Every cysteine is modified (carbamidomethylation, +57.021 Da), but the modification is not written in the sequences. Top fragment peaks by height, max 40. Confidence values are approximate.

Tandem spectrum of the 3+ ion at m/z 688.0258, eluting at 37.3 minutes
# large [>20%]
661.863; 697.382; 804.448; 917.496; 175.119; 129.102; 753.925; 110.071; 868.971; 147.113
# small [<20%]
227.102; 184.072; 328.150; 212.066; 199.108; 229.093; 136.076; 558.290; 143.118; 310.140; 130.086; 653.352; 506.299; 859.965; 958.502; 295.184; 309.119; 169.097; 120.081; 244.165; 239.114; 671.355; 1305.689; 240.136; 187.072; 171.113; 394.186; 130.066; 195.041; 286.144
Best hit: NNPETLAPAASESPRPALAR [0.90]
Calculated mass: 2061.0603 Da
Mass error: -2.3 ppm
Intensity explained: 66%
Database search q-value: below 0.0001
Protein's organism: Oryctolagus cuniculus
Precursor neutral mass: 2061.056 Da
Ions assigned:
661.863  y13++
697.382  y14++
804.448  y16++
917.496  y18++
175.119  y1
753.925  y15++
868.971  y17++
227.102  int PE
328.150  int PET
212.066  b2-NH3
199.108  int PE-CO
229.093  b2
310.140  int PET-H2O
653.352  y13-NH3++
859.965  y17-H2O++
309.119  b3-NH3
169.097  int AP
1305.689  y13-NH3
240.136  int APA

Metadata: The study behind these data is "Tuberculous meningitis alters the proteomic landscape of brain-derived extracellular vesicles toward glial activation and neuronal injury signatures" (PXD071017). Taxon: Oryctolagus cuniculus. The peptides come from proteins digested with trypsin. The peptides were measured on Orbitrap Exploris 240.